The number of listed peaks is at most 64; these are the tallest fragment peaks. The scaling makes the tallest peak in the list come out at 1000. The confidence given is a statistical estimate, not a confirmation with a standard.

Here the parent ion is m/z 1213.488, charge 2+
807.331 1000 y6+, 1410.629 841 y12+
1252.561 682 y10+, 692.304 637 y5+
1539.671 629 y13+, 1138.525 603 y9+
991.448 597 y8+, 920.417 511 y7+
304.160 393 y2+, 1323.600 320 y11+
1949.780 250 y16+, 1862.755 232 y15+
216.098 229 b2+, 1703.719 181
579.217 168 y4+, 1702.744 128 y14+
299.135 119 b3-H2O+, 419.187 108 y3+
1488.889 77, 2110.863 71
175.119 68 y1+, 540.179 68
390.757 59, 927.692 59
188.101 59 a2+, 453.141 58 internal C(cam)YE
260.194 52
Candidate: NTTC(cam)SC(cam)YESANFAIDLC(cam)DER
Probability correct: 0.99
PTMs: carbamidomethylation on C4, carbamidomethylation on C6 and carbamidomethylation on C17
Chemical formula: C97H148N28O39S3
Explained intensity: 93%
Bonds covered: 17 of 19
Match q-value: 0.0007
Observed mass: 2424.961 Da

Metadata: The material is from Flavobacterium johnsoniae. Experimental condition: strain: CJ1827 (streptomycin-resistant derivative of ATCC 17061); material: cell lysate; medium: Casitone Yeast Extract (CYE); extract: anti-GFP co-immunoprecipitation after DSSO cross-linking. enzyme=trypsin. Run on Q Exactive Plus. Where isotope peaks gave a fragment's charge, it was converted to its singly charged m/z.